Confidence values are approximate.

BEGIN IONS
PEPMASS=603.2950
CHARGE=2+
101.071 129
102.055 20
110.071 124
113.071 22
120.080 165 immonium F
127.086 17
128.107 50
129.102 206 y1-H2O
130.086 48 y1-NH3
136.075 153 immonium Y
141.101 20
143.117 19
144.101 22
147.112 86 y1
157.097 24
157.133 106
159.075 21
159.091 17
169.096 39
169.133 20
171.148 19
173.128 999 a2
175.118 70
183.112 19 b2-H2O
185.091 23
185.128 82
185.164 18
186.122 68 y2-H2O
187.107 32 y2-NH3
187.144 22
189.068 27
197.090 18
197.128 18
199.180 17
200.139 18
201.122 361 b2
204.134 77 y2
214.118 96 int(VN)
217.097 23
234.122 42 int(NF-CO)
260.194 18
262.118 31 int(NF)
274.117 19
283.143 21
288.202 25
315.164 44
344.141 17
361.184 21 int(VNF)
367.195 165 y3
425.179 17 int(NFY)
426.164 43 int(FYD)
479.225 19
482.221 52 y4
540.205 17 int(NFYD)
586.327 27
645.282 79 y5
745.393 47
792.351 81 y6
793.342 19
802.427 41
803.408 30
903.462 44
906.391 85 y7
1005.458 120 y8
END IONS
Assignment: TVVNFYDYGK
Estimated confidence: 99%
Close rivals: -
Modifications: none
Monoisotopic mass: 1204.5764 Da
Precursor mass error: -0.8 ppm
Intensity explained: 69%
Bond coverage: 8 of 9
Residues the ladder does not order: T1-V2

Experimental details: Enzyme used for proteolysis: trypsin. Note that the instrument was Q Exactive. Note that fragments of known charge are reported as if singly charged.